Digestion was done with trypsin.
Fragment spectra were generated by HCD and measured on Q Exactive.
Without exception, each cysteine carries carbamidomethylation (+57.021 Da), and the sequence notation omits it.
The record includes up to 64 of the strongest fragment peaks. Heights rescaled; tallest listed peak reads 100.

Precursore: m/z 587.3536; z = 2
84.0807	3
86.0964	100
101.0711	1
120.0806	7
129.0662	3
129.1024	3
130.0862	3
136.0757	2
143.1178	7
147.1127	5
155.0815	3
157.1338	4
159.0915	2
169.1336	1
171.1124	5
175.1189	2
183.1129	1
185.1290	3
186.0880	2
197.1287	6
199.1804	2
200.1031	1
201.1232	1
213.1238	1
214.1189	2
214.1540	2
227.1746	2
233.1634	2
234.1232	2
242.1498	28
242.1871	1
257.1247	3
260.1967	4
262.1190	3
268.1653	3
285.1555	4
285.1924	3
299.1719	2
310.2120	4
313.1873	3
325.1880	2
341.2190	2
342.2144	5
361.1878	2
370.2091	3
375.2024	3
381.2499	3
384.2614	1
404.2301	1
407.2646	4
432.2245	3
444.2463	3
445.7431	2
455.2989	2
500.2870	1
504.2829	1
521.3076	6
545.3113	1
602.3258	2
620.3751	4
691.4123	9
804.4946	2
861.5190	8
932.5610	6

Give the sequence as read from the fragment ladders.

Precursor record: m/z 587.3536 | charge 2+ | neutral mass 1172.693 Da.

y ladder, read from the C-terminal end, beginning with water plus a proton (19.018):
y1 147.1127: +128.0949 = K
y2 260.1967: +113.0840 = L/I
y3 407.2646: +147.0679 = F
y4 521.3076: +114.0430 = N
y5 620.3751: +99.0675 = V
y6 691.4123: +71.0372 = A
y7 804.4946: +113.0823 = L/I
y8 861.5190: +57.0244 = G
y9 932.5610: +71.0420 = A
Last y -> MH+ (whole peptide): 241.14 = possibly L/I + Q

Reading from the N-terminal end, the b series starts at a proton (1.007):
b(n) 129.0662: +128.0589 = possibly Q, or A + G
b(n) 242.1498: +113.0836 = L/I
b(n) 313.1873: +71.0375 = A
b(n) 370.2091: +57.0218 = G

The steps fix <gap 128.0589>LAGLAVNFLK, where a mass stands for residues that they leave open. Leu and Ile weigh the same, so both are written L.

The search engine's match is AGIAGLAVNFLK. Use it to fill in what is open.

128.0589 Da is AG, whose residues add up to 128.059.
The whole peptide comes to 1172.692 Da, against 1172.693 measured.

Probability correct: 99%
Peak annotations:
y1 147.1127
y2 260.1967
y3 407.2646
y4 521.3076
y5 620.3751
y6 691.4123
y7 804.4946
y8 861.5190
y9 932.5610
b2 129.0662
b3 242.1498
b4 313.1873
b5 370.2091
y1-H2O 129.1024
y1-NH3 130.0862
y2-H2O 242.1871
y4-NH3 504.2829
a2 101.0711
a3 214.1540
a4 285.1924
a5 342.2144
internal GI-CO 143.1178
internal IA-CO 157.1338
internal GI 171.1124
internal IA 185.1290
internal VN 214.1189
internal NF-CO 234.1232
internal NF 262.1190
internal AVN 285.1555
internal GIAG 299.1719
internal GLAV 341.2190
internal VNF 361.1878
internal NFL 375.2024
internal AVNF 432.2245
Imm-K-NH3 84.0807
Imm-L/I 86.0964
Imm-F 120.0806